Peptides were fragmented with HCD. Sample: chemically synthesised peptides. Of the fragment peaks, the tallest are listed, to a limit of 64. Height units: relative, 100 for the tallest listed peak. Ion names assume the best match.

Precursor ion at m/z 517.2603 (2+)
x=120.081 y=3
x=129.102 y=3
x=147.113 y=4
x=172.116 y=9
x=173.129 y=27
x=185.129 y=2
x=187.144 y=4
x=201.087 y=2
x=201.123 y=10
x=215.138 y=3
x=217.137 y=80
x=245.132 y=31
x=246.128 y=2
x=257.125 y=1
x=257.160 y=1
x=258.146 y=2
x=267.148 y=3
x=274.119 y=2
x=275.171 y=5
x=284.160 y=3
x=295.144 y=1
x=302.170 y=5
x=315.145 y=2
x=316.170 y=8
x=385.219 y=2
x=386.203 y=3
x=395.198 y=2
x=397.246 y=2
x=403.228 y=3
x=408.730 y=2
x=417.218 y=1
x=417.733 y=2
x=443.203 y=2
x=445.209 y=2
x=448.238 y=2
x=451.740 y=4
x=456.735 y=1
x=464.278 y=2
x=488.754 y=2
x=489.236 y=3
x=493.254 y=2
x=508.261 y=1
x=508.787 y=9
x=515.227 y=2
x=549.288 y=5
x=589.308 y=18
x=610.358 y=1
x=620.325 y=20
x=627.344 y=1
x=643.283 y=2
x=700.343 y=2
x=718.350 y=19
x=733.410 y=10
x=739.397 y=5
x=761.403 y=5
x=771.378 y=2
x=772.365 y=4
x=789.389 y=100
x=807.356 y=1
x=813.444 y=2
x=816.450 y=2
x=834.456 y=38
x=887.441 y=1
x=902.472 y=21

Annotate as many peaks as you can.
147.113 y1 +K; 275.171 y2 +Q; 403.228 y3 +Q; 589.308 y4 +W; 718.350 y5 +E; 789.389 y6 +A; 395.198 y6^2; 902.472 y7 +L; 451.740 y7^2; 245.132 b2 +ML; 316.170 b3 +A; 445.209 b4 +E; 129.102 y1-H2O; 257.160 y2-H2O; 258.146 y2-NH3; 385.219 y3-H2O; 386.203 y3-NH3; 700.343 y5-H2O; 771.378 y6-H2O; 772.365 y6-NH3; 217.137 a2; 417.218 a4; 185.129 internal LA; 201.087 internal AE; 257.125 internal QQ; 315.145 internal WQ; 443.203 internal WQQ; 515.227 internal AEWQ

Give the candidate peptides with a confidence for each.
MLAEWQQK
Confidence: 99%

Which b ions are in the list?
b2, b3 and b4.

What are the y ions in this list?
y1, y2, y3, y4, y5, y6 and y7.

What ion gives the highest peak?
The peak at m/z 789.389 is assigned to y6, which represents the last 6 residues (AEWQQK), charge 1+.